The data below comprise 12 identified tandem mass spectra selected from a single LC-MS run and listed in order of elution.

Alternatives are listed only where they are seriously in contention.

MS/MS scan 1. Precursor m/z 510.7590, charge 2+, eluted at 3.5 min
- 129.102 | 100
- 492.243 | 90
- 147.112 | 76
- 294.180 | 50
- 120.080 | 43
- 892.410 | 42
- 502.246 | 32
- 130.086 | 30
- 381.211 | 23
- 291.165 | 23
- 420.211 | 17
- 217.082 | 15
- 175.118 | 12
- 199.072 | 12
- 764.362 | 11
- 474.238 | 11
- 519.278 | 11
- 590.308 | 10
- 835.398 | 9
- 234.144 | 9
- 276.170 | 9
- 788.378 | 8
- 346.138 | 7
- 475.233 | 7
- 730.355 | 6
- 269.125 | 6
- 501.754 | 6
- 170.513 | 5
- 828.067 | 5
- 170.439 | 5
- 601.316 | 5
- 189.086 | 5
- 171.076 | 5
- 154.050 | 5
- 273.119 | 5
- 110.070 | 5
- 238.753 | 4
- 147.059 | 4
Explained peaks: 147.112 y1 +K | 234.144 y2 +S | 291.165 y3 +G | 420.211 y4 +E | 519.278 y5 +V | 590.308 y6 +A | 764.362 y7 +C[+71.0371] | 835.398 y8 +A | 892.410 y9 +G | 502.246 b5 | 601.316 b6 +V | 730.355 b7 +E | 129.102 y1-H2O | 130.086 y1-NH3 | 501.754 p-H2O++
Sequence: KGAC[+71.0371]AVEGSK
Reliability: high
Not ruled out: none found

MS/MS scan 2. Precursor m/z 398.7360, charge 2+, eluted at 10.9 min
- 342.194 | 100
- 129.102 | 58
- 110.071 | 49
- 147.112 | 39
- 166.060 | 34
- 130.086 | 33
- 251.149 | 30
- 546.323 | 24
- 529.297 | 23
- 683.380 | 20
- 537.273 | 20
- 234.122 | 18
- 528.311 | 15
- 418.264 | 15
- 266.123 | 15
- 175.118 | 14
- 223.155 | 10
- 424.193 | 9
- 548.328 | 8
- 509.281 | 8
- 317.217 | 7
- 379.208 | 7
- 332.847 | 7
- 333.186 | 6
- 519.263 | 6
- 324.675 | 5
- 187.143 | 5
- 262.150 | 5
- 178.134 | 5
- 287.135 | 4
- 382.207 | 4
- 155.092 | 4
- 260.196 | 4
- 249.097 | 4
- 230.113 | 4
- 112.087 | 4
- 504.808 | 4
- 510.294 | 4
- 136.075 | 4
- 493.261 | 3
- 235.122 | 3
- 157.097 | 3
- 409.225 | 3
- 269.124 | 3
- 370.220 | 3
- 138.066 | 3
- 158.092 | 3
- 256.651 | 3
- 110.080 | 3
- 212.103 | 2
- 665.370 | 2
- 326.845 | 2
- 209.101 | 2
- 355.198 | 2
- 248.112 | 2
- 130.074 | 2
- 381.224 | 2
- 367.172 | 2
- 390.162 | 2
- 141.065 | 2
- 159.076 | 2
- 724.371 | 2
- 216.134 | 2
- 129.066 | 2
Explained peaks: 147.112 y1 +K | 260.196 y2 +L | 317.217 y3 +G | 418.264 y4 +T | 546.323 y5 +Q | 683.380 y6 +H | 342.194 y6++ | 251.149 b2 +IH | 379.208 b3 +Q | 537.273 b5 +TG | 129.102 y1-H2O | 130.086 y1-NH3 | 528.311 y5-H2O | 529.297 y5-NH3 | 665.370 y6-H2O | 333.186 y6-H2O++ | 519.263 b5-H2O | 223.155 a2 | 509.281 a5 | 141.065 internal TG-H2O | 159.076 internal TG | 212.103 internal QT-H2O | 230.113 internal QT | 266.123 internal HQ | 269.124 internal QTG-H2O | 287.135 internal QTG | 367.172 internal HQT | 424.193 internal HQTG | 110.071 H immonium
Sequence: IHQTGLK
Reliability: very high
Not ruled out: none found

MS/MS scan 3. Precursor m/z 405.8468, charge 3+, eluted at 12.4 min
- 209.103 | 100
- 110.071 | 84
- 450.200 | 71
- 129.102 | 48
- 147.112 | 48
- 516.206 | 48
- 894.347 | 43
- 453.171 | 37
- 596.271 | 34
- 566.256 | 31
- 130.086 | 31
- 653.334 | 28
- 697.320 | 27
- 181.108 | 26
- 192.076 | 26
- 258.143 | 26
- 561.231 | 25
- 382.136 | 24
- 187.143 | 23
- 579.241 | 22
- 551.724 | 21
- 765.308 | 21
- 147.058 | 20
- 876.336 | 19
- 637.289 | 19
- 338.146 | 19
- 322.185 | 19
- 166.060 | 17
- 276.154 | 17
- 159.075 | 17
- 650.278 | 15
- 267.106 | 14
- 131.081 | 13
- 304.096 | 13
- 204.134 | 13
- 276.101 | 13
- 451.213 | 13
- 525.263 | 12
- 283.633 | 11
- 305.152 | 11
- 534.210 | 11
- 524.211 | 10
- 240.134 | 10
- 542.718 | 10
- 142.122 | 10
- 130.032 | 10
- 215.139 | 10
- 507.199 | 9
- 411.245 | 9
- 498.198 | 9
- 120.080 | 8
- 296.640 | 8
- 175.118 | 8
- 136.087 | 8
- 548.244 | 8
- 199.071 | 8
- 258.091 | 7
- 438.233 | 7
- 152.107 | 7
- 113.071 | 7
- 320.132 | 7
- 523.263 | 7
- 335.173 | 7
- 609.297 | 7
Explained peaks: 147.112 y1 +K | 276.154 y2 +E | 450.200 y3 +C[+71.0371] | 579.241 y4 +E | 650.278 y5 +A | 765.308 y6 +D | 894.347 y7 +E | 516.206 y8++ +H | 551.724 y9++ +A | 322.185 b3 +LAH | 566.256 b5 +ED | 283.633 b5++ | 637.289 b6 +A | 129.102 y1-H2O | 130.086 y1-NH3 | 258.143 y2-H2O | 561.231 y4-H2O | 876.336 y7-H2O | 507.199 y8-H2O++ | 542.718 y9-H2O++ | 548.244 b5-H2O | 609.297 a6 | 181.108 internal AH-CO | 209.103 internal AH | 267.106 internal HE | 276.101 internal EC[+71.0371]-CO | 304.096 internal EC[+71.0371] | 320.132 internal AHE-H2O | 338.146 internal AHE | 382.136 internal HED | 453.171 internal AHED | 110.071 H immonium
Sequence: LAHEDAEC[+71.0371]EK
Reliability: high
Not ruled out: none found

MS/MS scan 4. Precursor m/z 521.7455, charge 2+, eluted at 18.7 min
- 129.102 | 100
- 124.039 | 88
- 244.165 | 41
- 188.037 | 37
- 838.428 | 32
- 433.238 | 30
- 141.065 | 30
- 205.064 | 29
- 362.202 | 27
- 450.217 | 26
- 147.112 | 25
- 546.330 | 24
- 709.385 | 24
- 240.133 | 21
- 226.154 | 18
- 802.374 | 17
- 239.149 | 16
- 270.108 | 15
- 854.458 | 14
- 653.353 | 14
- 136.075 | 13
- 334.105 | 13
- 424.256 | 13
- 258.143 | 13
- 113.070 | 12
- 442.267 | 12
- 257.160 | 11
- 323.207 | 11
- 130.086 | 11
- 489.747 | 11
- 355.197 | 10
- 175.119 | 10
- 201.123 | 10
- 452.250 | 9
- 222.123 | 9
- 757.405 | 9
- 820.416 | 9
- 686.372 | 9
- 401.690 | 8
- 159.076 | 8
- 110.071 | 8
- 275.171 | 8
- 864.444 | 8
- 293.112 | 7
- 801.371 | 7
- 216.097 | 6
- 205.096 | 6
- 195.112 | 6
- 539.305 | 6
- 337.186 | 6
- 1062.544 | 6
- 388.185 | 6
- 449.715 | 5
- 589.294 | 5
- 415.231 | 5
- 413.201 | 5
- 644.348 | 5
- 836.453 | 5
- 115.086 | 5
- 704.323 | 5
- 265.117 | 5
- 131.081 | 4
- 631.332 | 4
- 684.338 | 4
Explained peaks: 147.112 y1 +K | 275.171 y2 +Q | 362.202 y3 +S | 433.238 y4 +A | 709.385 y6 +YL | 355.197 y6++ | 838.428 y7 +E | 205.064 b2 +GM(ox) | 334.105 b3 +E | 129.102 y1-H2O | 130.086 y1-NH3 | 257.160 y2-H2O | 258.143 y2-NH3 | 415.231 y4-H2O | 820.416 y7-H2O | 141.065 b2-CH4SO | 270.108 b3-CH4SO | 489.747 p-CH4SO++ | 136.075 Y immonium
Sequence: GM(ox)EYLASQK
Reliability: very high
Not ruled out: none found
Looks chimeric with: AAPPDVGEER/2 at m/z 520.75, with 175.119 y1 | 240.133 b3 | 337.186 b4 | 589.294 y5 | 704.323 y6 | 801.371 y7

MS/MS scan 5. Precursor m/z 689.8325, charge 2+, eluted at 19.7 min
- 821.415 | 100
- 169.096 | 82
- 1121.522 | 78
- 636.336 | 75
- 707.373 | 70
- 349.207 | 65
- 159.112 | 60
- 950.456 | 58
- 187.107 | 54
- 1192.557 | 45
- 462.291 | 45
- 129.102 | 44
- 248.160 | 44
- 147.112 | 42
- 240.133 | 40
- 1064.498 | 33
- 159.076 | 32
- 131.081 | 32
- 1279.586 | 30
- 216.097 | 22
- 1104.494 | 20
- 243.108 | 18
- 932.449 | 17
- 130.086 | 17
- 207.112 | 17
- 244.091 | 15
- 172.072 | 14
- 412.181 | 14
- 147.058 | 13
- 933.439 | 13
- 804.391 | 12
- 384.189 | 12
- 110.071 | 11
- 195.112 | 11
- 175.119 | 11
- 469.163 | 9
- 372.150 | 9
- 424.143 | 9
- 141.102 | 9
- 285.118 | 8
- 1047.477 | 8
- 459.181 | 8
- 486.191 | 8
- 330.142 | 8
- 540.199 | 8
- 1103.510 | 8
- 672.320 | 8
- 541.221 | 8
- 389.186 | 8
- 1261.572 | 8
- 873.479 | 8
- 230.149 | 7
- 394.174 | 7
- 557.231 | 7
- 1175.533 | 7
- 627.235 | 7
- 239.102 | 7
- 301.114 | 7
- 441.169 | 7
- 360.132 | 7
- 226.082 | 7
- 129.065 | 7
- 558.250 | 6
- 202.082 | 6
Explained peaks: 147.112 y1 +K | 248.160 y2 +T | 349.207 y3 +T | 462.291 y4 +L | 636.336 y5 +C[+71.0371] | 707.373 y6 +A | 821.415 y7 +N | 950.456 y8 +E | 1064.498 y9 +N | 1121.522 y10 +G | 1192.557 y11 +A | 1279.586 y12 +S | 187.107 b2 +VS | 558.250 b6 | 129.102 y1-H2O | 130.086 y1-NH3 | 804.391 y7-NH3 | 932.449 y8-H2O | 933.439 y8-NH3 | 1047.477 y9-NH3 | 1103.510 y10-H2O | 1104.494 y10-NH3 | 1175.533 y11-NH3 | 1261.572 y12-H2O | 169.096 b2-H2O | 240.133 b3-H2O | 412.181 b5-NH3 | 541.221 b6-NH3 | 159.112 a2 | 230.149 a3 | 129.065 internal AG | 131.081 internal SA-CO | 159.076 internal SA | 172.072 internal GN | 216.097 internal SAG | 226.082 internal NE-H2O | 243.108 internal AGN | 244.091 internal NE | 301.114 internal GNE | 330.142 internal SAGN | 360.132 internal NAC[+71.0371] | 372.150 internal AGNE | 389.186 internal C[+71.0371]LT
Sequence: VSAGNENAC[+71.0371]LTTK
Reliability: high
Not ruled out: none found

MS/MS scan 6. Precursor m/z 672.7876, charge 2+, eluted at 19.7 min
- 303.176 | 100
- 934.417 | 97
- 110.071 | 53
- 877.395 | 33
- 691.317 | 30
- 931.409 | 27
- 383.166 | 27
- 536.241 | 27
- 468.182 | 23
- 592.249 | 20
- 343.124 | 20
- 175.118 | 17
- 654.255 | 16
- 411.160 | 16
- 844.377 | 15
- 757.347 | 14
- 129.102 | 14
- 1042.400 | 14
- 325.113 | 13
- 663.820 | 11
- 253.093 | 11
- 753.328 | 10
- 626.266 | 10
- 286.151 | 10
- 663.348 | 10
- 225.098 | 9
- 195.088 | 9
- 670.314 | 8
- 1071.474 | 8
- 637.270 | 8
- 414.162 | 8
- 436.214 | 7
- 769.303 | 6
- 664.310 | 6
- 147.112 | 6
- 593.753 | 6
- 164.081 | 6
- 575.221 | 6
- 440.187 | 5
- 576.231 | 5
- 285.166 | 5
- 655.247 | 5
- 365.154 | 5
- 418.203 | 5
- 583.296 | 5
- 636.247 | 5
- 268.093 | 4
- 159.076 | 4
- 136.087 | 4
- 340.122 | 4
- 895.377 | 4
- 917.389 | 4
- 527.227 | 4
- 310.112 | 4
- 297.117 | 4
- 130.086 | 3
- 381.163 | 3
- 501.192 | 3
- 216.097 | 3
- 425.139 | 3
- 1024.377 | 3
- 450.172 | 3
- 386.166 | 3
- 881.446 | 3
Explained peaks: 175.118 y1 +R | 303.176 y2 +Q | 418.203 y3 +D | 592.249 y4 +C[+71.0371] | 691.317 y5 +V | 877.395 y6 +W | 934.417 y7 +G | 1071.474 y8 +H | 536.241 y8++ | 593.753 y9++ +D | 637.270 y10++ +S | 159.076 b2 +AS | 411.160 b4 +DH | 468.182 b5 +G | 654.255 b6 +W | 753.328 b7 +V | 1042.400 b9 +C[+71.0371]D | 285.166 y2-H2O | 286.151 y2-NH3 | 575.221 y4-NH3 | 917.389 y7-NH3 | 450.172 b5-H2O | 636.247 b6-H2O | 383.166 a4 | 440.187 a5 | 626.266 a6 | 195.088 internal HG | 225.098 internal DH-CO | 253.093 internal DH | 310.112 internal DHG | 340.122 internal SDH | 381.163 internal HGW | 110.071 H immonium
Sequence: ASDHGWVC[+71.0371]DQR
Reliability: high
Not ruled out: none found

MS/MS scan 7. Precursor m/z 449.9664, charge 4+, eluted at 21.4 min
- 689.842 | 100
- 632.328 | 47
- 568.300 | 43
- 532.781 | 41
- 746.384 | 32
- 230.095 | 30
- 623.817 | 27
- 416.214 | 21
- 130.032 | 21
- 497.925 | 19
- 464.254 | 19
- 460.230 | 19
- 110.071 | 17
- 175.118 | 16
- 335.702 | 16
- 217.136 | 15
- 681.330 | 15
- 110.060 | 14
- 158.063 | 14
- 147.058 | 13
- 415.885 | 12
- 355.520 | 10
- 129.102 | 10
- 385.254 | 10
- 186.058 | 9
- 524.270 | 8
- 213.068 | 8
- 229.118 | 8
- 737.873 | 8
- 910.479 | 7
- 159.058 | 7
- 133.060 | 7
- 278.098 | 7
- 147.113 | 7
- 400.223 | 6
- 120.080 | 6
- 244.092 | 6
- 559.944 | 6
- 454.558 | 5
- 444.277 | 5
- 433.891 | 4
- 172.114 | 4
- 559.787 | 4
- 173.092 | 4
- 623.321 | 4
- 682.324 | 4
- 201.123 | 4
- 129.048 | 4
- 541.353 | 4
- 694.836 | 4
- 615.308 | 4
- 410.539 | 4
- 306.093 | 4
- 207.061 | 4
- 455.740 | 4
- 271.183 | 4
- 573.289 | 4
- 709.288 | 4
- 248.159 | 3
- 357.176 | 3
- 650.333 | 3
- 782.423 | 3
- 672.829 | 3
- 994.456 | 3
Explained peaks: 175.118 y1 +R | 385.254 y3 +PI | 541.353 y4 +R | 271.183 y4++ | 335.702 y5++ +E | 400.223 y6++ +E | 464.254 y7++ +Q | 532.781 y8++ +H | 355.520 y8+++ | 568.300 y9++ +A | 632.328 y10++ +Q | 689.842 y11++ +D | 460.230 y11+++ | 746.384 y12++ +I | 497.925 y12+++ | 306.093 b2 +C[+71.0371]M | 455.740 y7-NH3++ | 524.270 y8-NH3++ | 559.787 y9-NH3++ | 623.321 y10-H2O++ | 623.817 y10-NH3++ | 681.330 y11-NH3++ | 737.873 y12-NH3++ | 147.058 a1 | 278.098 a2 | 201.123 internal ID-CO | 229.118 internal ID | 244.092 internal DQ | 357.176 internal IDQ | 110.071 H immonium
Sequence: C[+71.0371]MIDQAHQEERPIR
Reliability: high
Not ruled out: none found

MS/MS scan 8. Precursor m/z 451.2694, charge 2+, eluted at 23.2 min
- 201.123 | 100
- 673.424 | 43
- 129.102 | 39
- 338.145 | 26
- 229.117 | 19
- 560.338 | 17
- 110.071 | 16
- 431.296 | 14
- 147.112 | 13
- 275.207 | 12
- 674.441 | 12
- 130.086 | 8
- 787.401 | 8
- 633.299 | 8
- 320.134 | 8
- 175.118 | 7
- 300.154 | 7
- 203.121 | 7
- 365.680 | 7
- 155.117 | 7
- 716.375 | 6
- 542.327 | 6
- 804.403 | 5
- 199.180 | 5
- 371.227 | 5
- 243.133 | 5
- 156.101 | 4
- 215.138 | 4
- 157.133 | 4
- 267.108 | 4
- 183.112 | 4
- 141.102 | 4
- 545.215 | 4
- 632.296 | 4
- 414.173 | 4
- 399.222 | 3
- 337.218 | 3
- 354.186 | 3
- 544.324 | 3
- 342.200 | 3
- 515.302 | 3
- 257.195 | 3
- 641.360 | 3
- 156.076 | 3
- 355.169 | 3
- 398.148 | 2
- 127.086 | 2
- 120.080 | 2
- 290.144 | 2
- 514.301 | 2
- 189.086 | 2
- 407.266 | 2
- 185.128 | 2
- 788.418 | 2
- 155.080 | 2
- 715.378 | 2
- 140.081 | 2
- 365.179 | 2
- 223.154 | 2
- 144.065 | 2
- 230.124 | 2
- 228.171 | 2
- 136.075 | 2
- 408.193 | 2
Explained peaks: 147.112 y1 +K | 275.207 y2 +K | 431.296 y4 +GV | 560.338 y5 +E | 673.424 y6 +L | 337.218 y6++ | 229.117 b2 +DI | 342.200 b3 +L | 129.102 y1-H2O | 130.086 y1-NH3 | 257.195 y2-H2O | 542.327 y5-H2O | 201.123 a2 | 215.138 internal LE-CO | 228.171 internal VK | 243.133 internal LE | 300.154 internal LEG | 399.222 internal LEGV
Sequence: DILEGVKK
Reliability: very high
Not ruled out: none found

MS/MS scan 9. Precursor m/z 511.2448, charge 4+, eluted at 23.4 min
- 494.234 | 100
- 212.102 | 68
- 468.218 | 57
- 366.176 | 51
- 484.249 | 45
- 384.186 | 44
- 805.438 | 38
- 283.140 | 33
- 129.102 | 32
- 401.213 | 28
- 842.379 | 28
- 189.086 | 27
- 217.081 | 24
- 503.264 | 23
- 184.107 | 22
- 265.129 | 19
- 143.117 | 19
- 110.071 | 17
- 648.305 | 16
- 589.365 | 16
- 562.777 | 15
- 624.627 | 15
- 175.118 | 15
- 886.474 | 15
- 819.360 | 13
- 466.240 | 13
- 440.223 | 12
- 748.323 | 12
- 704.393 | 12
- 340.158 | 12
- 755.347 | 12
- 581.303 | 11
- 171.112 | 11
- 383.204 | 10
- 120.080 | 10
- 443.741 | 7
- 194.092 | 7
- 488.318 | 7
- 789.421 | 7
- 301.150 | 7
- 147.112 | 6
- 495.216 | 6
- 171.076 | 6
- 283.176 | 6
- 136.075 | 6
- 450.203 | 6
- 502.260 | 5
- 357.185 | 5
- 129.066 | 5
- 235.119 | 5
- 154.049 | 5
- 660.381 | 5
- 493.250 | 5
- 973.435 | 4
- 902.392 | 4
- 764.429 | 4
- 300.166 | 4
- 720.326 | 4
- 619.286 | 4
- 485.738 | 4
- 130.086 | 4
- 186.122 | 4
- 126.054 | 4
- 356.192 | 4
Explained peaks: 175.118 y1 +R | 581.303 y5 | 755.347 y6 +C[+71.0371] | 842.379 y7 +S | 485.738 y8++ +K | 562.777 y10++ +PG | 720.326 y13++ +GEE | 624.627 y16+++ +FER | 648.305 y17+++ +A | 171.112 b2 +VA | 300.166 b3-H2O | 143.117 a2 | 120.080 F immonium | 136.075 Y immonium
Sequence: VAFERGEEPGKSC[+71.0371]GYSVR
Reliability: high
Not ruled out: none found

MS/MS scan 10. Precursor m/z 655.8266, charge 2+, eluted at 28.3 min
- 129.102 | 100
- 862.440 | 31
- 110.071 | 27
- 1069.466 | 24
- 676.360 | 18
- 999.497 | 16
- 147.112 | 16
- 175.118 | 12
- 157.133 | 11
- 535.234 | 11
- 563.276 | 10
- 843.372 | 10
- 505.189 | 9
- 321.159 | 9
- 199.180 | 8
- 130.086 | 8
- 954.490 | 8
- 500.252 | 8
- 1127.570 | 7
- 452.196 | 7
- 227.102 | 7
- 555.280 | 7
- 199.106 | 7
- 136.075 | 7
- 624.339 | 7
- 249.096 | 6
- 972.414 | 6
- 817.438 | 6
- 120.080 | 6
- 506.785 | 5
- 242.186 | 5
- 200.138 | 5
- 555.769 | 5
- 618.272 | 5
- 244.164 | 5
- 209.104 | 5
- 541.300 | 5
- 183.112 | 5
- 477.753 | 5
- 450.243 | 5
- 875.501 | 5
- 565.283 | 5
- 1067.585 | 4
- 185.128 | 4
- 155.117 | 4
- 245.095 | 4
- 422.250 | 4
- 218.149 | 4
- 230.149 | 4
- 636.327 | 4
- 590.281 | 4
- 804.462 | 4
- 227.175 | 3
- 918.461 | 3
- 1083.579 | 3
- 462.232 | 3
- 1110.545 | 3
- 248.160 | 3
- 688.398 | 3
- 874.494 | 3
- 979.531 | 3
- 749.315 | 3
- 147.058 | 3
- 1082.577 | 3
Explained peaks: 147.112 y1 +K | 321.159 y2 +C[+71.0371] | 452.196 y3 +M | 565.283 y4 +I | 843.372 y6 +YD | 972.414 y7 +E | 1069.466 y8 +P | 535.234 y8++ | 242.186 b2 +LK | 129.102 y1-H2O | 130.086 y1-NH3 | 590.281 y9-H2O++ | 505.189 internal PEYD | 618.272 internal PEYDI | 749.315 internal PEYDIM | 136.075 Y immonium
Sequence: LKPEYDIMC[+71.0371]K
Reliability: high
Not ruled out: none found

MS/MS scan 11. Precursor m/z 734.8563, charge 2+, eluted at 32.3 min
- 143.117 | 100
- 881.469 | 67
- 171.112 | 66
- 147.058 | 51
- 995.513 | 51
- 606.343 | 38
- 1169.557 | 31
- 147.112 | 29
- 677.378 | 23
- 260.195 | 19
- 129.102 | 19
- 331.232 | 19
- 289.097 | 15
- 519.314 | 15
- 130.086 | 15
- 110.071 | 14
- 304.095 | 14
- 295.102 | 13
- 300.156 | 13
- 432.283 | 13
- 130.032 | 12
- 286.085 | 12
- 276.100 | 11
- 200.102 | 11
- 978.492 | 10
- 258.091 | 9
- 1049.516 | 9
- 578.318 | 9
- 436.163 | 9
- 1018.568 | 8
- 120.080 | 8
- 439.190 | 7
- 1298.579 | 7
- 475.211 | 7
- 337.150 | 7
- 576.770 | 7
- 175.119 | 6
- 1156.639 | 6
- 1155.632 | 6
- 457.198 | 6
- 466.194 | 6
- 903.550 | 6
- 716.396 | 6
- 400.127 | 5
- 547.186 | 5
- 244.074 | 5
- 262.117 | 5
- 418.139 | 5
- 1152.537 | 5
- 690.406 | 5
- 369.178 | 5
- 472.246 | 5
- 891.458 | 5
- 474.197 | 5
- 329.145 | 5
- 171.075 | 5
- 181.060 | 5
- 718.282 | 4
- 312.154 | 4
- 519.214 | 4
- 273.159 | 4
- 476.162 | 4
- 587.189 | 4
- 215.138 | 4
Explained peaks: 147.112 y1 +K | 260.195 y2 +L | 331.232 y3 +A | 432.283 y4 +T | 519.314 y5 +S | 606.343 y6 +S | 677.378 y7 +A | 881.469 y9 +FG | 995.513 y10 +N | 1169.557 y11 +C[+71.0371] | 171.112 b2 +GL | 300.156 b3 +E | 474.197 b4 +C[+71.0371] | 129.102 y1-H2O | 130.086 y1-NH3 | 716.396 y8-H2O | 978.492 y10-NH3 | 1152.537 y11-NH3 | 576.770 y11-NH3++ | 718.282 b6-NH3 | 143.117 a2 | 262.117 internal NF | 276.100 internal EC[+71.0371]-CO | 286.085 internal EC[+71.0371]-H2O | 289.097 internal C[+71.0371]N | 304.095 internal EC[+71.0371] | 400.127 internal EC[+71.0371]N-H2O | 418.139 internal EC[+71.0371]N | 436.163 internal C[+71.0371]NF | 120.080 F immonium
Sequence: GLEC[+71.0371]NFGASSTALK
Reliability: high
Not ruled out: none found

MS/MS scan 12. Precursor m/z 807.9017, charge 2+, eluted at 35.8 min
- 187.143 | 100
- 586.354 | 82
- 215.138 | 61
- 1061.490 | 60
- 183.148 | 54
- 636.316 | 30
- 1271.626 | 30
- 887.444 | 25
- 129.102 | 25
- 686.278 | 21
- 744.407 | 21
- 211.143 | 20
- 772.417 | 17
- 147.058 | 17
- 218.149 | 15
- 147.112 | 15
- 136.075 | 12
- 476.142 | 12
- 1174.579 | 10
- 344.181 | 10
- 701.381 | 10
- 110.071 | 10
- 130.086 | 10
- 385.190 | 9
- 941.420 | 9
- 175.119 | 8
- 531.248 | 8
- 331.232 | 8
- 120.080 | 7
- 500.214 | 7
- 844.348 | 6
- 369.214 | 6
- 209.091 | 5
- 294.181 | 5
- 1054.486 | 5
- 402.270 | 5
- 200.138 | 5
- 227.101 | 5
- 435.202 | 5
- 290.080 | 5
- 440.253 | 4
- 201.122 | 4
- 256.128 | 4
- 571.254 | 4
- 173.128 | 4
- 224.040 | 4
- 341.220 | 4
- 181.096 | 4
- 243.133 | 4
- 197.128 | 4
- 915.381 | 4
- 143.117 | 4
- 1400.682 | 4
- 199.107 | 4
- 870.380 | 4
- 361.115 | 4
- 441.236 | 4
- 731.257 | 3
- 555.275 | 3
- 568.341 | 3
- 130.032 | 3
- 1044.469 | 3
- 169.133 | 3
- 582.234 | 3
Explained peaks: 147.112 y1 +K | 218.149 y2 +A | 331.232 y3 +L | 402.270 y4 +A | 586.354 y6 +PS | 701.381 y7 +D | 772.417 y8 +A | 887.444 y9 +D | 1061.490 y10 +C[+71.0371] | 531.248 y10++ | 1174.579 y11 +I | 1271.626 y12 +P | 636.316 y12++ | 215.138 b2 +TL | 344.181 b3 +E | 441.236 b4 +P | 129.102 y1-H2O | 130.086 y1-NH3 | 200.138 y2-H2O | 201.122 y2-NH3 | 568.341 y6-H2O | 1044.469 y10-NH3 | 197.128 b2-H2O | 187.143 a2 | 183.148 internal PI-CO | 199.107 internal EP-CO | 209.091 internal EP-H2O | 211.143 internal PI | 227.101 internal EP | 243.133 internal LE | 256.128 internal PSA | 290.080 internal C[+71.0371]D | 361.115 internal C[+71.0371]DA | 369.214 internal PSAL | 385.190 internal PIC[+71.0371] | 476.142 internal C[+71.0371]DAD | 500.214 internal PIC[+71.0371]D | 571.254 internal PIC[+71.0371]DA | 686.278 internal PIC[+71.0371]DAD
Sequence: TLEPIC[+71.0371]DADPSALAK
Reliability: high
Not ruled out: none found

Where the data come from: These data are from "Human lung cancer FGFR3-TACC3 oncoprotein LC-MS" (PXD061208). The biological material was derived from Homo sapiens. RIPA lysis, anti-FLAG M2 bead immunoprecipitation, FASP trypsin digestion; nanoLC (C18, 60 min gradient) on Orbitrap Exploris 480 with FAIMS (-40/-60 V), DDA HCD, label-free. The sample: strain: A549; material: cell lysate immunoprecipitate; genotype: FGFR3 overexpression; extract: anti-FLAG immunoprecipitation. The proteins had been digested by trypsin. Instrument: Orbitrap Exploris 480; fragmentation: HCD.